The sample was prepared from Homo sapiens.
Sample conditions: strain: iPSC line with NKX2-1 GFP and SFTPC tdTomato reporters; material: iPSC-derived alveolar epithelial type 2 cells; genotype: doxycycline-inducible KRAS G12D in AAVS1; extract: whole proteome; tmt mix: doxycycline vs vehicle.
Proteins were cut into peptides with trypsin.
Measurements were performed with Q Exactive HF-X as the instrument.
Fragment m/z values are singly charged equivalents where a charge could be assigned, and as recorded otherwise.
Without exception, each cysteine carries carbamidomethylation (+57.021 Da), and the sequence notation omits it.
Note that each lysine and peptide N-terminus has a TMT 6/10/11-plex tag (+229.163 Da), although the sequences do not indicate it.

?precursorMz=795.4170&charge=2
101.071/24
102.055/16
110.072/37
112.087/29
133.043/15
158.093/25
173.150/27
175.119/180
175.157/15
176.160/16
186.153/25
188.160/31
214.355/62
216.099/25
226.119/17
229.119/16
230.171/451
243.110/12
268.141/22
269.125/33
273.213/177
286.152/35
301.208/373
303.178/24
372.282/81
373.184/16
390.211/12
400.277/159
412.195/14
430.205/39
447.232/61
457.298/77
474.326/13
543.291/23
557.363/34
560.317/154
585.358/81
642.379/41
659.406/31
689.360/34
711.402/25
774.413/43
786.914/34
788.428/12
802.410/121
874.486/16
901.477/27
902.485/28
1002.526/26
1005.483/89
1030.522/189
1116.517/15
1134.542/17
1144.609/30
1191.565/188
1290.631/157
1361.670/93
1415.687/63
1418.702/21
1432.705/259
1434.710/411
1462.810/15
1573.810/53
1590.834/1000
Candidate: AVGQGCVEIGSQR (99%)
Modifications: only the fixed ones | Theoretical neutral mass: 1588.8194 Da | Backbone bonds with an ion: 12 of 12 | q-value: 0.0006 | Protein: Retinoblastoma-associated protein (RB1, P06400) | Residues: 433-445 | Measured neutral mass: 1588.819 Da | Residues whose order the peaks leave open: none
Marked peaks: 101.071 is immonium Q; 102.055 is immonium E; 112.087 is immonium R-NH3; 133.043 is immonium C(cam); 158.093 is y1-NH3+; 175.119 is y1+; 230.171 is tag ion; 243.110 is int GQG; 273.213 is a1+; 286.152 is y2-NH3+; 301.208 is b1+; 303.178 is y2+; 372.282 is a2+; 373.184 is y3-NH3+; 390.211 is y3+; 400.277 is b2+; 430.205 is y4-NH3+; 447.232 is y4+; 457.298 is b3+; 543.291 is y5-NH3+; 557.363 is a4+; 560.317 is y5+; 585.358 is b4+; 642.379 is b5+; 689.360 is y6+; 774.413 is a6+; 788.428 is y7+; 802.410 is b6+; 901.477 is b7+; 902.485 is b7+ iso1; 1002.526 is a8+; 1005.483 is y9+; 1030.522 is b8+; 1116.517 is y10-NH3+